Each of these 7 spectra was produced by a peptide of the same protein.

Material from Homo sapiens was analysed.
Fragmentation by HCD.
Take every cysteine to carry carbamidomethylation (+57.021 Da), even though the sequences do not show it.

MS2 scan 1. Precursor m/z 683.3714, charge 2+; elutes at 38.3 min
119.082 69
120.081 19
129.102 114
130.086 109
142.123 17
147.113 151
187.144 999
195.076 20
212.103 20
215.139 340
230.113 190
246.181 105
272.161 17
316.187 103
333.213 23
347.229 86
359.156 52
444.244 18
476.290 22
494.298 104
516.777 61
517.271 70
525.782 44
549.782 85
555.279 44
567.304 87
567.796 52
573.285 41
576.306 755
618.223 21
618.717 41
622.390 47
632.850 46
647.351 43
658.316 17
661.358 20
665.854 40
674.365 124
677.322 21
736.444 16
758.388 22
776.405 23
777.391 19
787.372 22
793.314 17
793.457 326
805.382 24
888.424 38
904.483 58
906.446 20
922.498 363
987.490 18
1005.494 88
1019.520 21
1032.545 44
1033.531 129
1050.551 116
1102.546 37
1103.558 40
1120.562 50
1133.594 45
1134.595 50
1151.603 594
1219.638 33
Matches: {"TITQEGNKFTVK": 0.99}
Fragment annotation: immonium F (120.08), y1-H2O (129.10), y1-NH3 (130.09), y1 (147.11), a2 (187.14), internal TQ-H2O (212.10), b2 (215.14), internal TQ (230.11), y2 (246.18), b3 (316.19), y3 (347.23), internal TQE (359.16), b4 (444.24), y4-H2O (476.29), y4 (494.30), y9-H2O^2 (516.78), y9-NH3^2 (517.27), y9^2 (525.78), b5-H2O (555.28), y10-H2O^2 (567.30), y10-NH3^2 (567.80), b5 (573.29), y10^2 (576.31), y5 (622.39), y11^2 (632.85), precursor-H2O^2 (674.37), y7 (793.46), y8-H2O (904.48), y8 (922.50), b9 (1019.52), y9-H2O (1032.55), y9-NH3 (1033.53), y9 (1050.55), b10-H2O (1102.55), b10-H2O isotope (1103.56), b10 (1120.56), y10-H2O (1133.59), y10-H2O isotope (1134.60), y10 (1151.60), b11 (1219.64)

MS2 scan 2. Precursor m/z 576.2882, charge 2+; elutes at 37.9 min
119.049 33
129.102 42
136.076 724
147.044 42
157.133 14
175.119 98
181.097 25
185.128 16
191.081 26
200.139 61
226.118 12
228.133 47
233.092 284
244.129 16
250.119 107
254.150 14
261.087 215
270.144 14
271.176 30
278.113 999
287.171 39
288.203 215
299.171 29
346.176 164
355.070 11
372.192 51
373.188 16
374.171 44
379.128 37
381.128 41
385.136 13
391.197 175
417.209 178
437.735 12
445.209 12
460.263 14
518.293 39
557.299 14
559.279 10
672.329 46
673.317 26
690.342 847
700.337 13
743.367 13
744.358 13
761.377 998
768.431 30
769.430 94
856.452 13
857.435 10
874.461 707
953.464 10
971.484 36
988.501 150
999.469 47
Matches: {"YNLADGTELR": 0.99}
Fragment annotation: immonium Y (136.08), internal LA-CO (157.13), y1 (175.12), internal LA (185.13), internal NL-CO (200.14), internal NL (228.13), a2 (250.12), b2-NH3 (261.09), y2-NH3 (271.18), b2 (278.11), y2 (288.20), internal NLA (299.17), b3-H2O (373.19), b3-NH3 (374.17), b3 (391.20), y8^2 (437.74), b4-NH3 (445.21), y4 (518.29), y5-H2O (557.30), y6-H2O (672.33), y6-NH3 (673.32), y6 (690.34), y7-H2O (743.37), y7-NH3 (744.36), y7 (761.38), y8-H2O (856.45), y8-NH3 (857.44), y8 (874.46), y9-NH3 (971.48), y9 (988.50)

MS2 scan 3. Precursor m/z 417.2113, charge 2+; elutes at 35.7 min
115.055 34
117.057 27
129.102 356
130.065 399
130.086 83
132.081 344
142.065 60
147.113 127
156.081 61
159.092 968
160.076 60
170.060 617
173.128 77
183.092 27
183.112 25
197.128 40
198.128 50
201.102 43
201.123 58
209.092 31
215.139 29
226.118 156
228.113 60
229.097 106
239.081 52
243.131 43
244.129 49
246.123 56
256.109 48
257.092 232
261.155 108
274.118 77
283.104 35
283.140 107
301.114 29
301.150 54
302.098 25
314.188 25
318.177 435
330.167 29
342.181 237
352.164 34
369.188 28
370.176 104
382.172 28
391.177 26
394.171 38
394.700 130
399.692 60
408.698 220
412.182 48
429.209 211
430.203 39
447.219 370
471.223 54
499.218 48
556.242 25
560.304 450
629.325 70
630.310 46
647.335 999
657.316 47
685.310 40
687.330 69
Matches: {"WSLEGNK": 0.99}
Fragment annotation: y1-H2O (129.10), y1-NH3 (130.09), y1 (147.11), immonium W (159.09), internal SL-CO (173.13), internal SL-H2O (183.11), internal SL (201.12), internal LE-CO (215.14), internal LE (243.13), y2-NH3 (244.13), a2 (246.12), b2-H2O (256.11), y2 (261.16), b2 (274.12), internal EGN-H2O (283.10), internal EGN (301.11), y3-NH3 (301.15), y3 (318.18), internal SLE (330.17), b3-H2O (369.19), precursor-NH3^2 (408.70), y4-H2O (429.21), y4 (447.22), y5 (560.30), y6-H2O (629.33), y6-NH3 (630.31), y6 (647.34)

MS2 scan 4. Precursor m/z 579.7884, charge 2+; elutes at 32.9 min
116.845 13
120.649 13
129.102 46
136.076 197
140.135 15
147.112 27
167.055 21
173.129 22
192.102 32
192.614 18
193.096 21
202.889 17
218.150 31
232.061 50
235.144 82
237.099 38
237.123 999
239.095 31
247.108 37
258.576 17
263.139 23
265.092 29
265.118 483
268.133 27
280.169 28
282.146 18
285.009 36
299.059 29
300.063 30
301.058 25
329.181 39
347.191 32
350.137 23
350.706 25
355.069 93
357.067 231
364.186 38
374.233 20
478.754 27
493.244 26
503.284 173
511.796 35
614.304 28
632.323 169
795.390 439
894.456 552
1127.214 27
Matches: {"TYVYEGVEAK": 0.99}
Fragment annotation: y1-H2O (129.10), immonium Y (136.08), y1 (147.11), y2 (218.15), internal YV-CO (235.14), a2 (237.12), b2-H2O (247.11), internal YV (263.14), b2 (265.12), y3-H2O (329.18), y3 (347.19), internal YEG (350.14), b3 (364.19), y5 (503.28), y6 (632.32), y7 (795.39), y8 (894.46)

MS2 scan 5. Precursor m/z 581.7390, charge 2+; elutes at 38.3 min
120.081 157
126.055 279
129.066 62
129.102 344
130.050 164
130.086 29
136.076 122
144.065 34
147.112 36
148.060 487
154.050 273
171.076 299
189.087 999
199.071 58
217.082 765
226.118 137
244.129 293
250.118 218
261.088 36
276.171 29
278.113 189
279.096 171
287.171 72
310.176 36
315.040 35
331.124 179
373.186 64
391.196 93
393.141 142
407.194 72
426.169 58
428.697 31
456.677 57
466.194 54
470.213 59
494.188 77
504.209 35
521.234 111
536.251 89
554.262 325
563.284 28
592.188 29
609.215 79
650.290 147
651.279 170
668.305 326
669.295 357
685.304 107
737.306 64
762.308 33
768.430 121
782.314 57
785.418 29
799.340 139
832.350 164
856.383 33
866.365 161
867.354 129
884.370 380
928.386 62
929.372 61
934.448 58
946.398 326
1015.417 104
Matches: {"SENYDKFME": 0.99}
Fragment annotation: immonium F (120.08), y1-H2O (130.05), immonium Y (136.08), y1 (148.06), a2 (189.09), b2-H2O (199.07), b2 (217.08), internal DK (244.13), internal NY-CO (250.12), y2-H2O (261.09), internal KF (276.17), internal NY (278.11), y2 (279.10), b3 (331.12), internal DKF (391.20), internal NYD (393.14), internal YDK (407.19), y3 (426.17), a4 (466.19), b4 (494.19), internal NYDK (521.23), y4-H2O (536.25), y4 (554.26), b5-NH3 (592.19), b5 (609.22), y5-H2O (651.28), y5 (669.30), b6 (737.31), y6 (832.35), a7 (856.38), b7-H2O (866.37), b7-NH3 (867.35), b7 (884.37), y7-H2O (928.39), y7-NH3 (929.37), y7 (946.40), b8 (1015.42)

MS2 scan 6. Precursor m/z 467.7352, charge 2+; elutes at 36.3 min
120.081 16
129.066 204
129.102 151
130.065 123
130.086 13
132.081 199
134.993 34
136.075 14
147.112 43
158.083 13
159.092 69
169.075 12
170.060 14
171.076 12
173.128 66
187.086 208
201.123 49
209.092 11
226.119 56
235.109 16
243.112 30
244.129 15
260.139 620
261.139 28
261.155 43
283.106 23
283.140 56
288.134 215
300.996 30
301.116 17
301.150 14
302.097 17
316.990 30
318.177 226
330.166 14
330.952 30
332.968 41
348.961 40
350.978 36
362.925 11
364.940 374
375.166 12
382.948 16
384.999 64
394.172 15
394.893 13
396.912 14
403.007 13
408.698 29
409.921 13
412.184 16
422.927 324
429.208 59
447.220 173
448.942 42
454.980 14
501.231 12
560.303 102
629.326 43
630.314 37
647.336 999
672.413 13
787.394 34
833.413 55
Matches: {"TWSLEGNK": 0.99}
Fragment annotation: y1-H2O (129.10), y1-NH3 (130.09), y1 (147.11), immonium W (159.09), internal SL-CO (173.13), internal SL (201.12), y2-NH3 (244.13), a2 (260.14), y2 (261.16), b2 (288.13), internal EGN (301.12), y3-NH3 (301.15), y3 (318.18), internal SLE (330.17), b3 (375.17), y7-NH3^2 (408.70), y4-H2O (429.21), y4 (447.22), y5 (560.30), y6-H2O (629.33), y6-NH3 (630.31), y6 (647.34), y7 (833.41)

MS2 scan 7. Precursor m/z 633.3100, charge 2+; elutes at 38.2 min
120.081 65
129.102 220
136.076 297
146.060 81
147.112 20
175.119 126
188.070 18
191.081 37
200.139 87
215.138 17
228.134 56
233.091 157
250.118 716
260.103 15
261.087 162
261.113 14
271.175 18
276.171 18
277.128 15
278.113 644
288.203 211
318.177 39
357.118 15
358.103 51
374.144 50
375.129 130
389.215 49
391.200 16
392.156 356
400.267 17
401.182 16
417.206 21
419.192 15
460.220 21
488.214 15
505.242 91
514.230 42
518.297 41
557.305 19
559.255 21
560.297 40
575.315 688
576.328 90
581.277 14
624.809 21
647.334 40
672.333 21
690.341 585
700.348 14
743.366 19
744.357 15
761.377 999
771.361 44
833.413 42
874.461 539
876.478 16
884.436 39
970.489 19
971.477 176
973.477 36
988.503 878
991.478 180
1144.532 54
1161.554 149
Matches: {"NYNLADGTELR": 0.99}
Fragment annotation: immonium Y (136.08), y1 (175.12), internal NL-CO (200.14), internal NL (228.13), a2 (250.12), b2-H2O (260.10), b2-NH3 (261.09), y2-NH3 (271.18), b2 (278.11), y2 (288.20), b3-H2O (374.14), b3-NH3 (375.13), internal YNL (391.20), b3 (392.16), b4-NH3 (488.21), b4 (505.24), y4 (518.30), y5-H2O (557.31), b5-NH3 (559.26), y5 (575.32), y6-H2O (672.33), y6 (690.34), y7-H2O (743.37), y7-NH3 (744.36), y7 (761.38), y8 (874.46), y9-H2O (970.49), y9-NH3 (971.48), y9 (988.50)

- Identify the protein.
  Fatty acid-binding protein, intestinal (FABP2, P12104).

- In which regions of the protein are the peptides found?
  SENYDKFME (12-20), TITQEGNKFTVK (40-51), NYNLADGTELR (70-80), YNLADGTELR (71-80), TWSLEGNK (82-89), WSLEGNK (83-89), TYVYEGVEAK (117-126).

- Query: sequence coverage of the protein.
  Out of 132 residues, 50; that is 38%.